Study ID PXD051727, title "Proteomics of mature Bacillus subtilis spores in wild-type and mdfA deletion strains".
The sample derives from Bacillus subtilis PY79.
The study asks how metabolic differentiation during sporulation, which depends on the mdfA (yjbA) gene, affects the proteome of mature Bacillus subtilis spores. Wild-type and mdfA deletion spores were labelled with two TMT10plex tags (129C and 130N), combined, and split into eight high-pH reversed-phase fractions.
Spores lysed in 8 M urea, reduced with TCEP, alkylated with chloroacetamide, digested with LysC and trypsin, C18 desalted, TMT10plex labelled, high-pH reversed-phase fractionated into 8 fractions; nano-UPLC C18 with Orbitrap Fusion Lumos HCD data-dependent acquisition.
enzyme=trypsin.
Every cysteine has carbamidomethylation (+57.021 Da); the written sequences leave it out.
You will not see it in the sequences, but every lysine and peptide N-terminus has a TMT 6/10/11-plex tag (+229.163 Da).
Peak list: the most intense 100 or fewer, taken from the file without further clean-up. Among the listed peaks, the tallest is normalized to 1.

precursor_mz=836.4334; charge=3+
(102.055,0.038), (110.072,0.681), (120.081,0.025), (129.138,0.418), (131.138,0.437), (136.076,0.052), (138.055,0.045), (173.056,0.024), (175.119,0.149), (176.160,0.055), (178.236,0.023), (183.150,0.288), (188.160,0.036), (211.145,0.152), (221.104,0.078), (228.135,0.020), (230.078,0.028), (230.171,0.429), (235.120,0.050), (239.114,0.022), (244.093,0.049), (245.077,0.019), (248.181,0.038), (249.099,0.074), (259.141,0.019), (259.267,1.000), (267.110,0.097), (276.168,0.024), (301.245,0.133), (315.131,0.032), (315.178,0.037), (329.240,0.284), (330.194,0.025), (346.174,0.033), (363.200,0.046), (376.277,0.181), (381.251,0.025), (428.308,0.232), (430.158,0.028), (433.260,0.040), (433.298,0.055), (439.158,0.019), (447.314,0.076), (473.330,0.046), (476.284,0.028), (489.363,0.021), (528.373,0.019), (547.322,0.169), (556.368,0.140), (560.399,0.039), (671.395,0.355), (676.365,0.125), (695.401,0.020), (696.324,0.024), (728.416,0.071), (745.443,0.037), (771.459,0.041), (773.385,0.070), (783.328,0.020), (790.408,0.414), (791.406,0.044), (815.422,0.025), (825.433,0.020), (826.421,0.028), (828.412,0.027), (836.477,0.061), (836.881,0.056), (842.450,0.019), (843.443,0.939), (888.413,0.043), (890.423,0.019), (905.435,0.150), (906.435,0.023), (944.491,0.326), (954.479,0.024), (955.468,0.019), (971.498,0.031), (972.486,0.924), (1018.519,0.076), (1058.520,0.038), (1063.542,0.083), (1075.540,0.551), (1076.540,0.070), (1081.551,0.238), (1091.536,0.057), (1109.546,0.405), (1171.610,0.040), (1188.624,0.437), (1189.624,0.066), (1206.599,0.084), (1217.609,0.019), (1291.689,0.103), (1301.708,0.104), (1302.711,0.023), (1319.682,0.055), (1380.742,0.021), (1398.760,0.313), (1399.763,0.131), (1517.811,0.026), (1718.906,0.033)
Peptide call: VVQDGN[+0.9840]EHPIIGLDNEALSTR (0.99)
Modified residues: deamidation on N6
Formula: C104[13C]4H176N29[15N]O38
Calculated monoisotopic mass: 2506.2866 Da
Cleavages seen: 20 of 20
Protein match: NAD kinase 2 (nadK2, O34934)
Position in protein: 214-234
Organism: Bacillus subtilis
Precursor neutral mass: 2506.278 Da
Residues whose order the peaks leave open: none
Ion assignments:
  175.119 y1
  276.168 y2
  363.200 y3
  476.284 y4
  547.322 y5
  676.365 y6
  790.408 y7
  905.435 y8
  1018.519 y9
  1075.540 y10
  1188.624 y11
  1301.708 y12
  1398.760 y13
  329.240 b1
  428.308 b2
  556.368 b3
  671.395 b4
  728.416 b5
  843.443 b6
  972.486 b7
  1109.546 b8
  1206.599 b9
  1319.682 b10
  259.141 y2-NH3
  346.174 y3-NH3
  773.385 y7-NH3
  888.413 y8-NH3
  1058.520 y10-NH3
  1171.610 y11-NH3
  1380.742 y13-H2O
  1517.811 y14-H2O
  825.433 b6-H2O
  826.421 b6-NH3
  954.479 b7-H2O
  955.468 b7-NH3
  1091.536 b8-H2O
  301.245 a1
  528.373 a3
  944.491 a7
  1081.551 a8
  1291.689 a10
  173.056 internal DG
  183.150 internal PI-CO
  211.145 internal PI
  228.135 internal VQ
  230.078 internal DN
  235.120 internal HP
  239.114 internal EH-CO
  244.093 internal QD
  245.077 internal N[+0.9840]E
  249.099 internal EH-H2O
  267.110 internal EH
  315.131 internal NEA
  381.251 internal PIIG
  430.158 internal DNEA
  439.158 internal GN[+0.9840]EH
  102.055 immonium E
  110.072 immonium H
  230.171 tag ion
  129.138 tag reporter
  131.138 tag reporter
  791.406 y7 isotope
  906.435 y8 isotope
  1076.540 y10 isotope
  1189.624 y11 isotope
  1302.711 y12 isotope
  1399.763 y13 isotope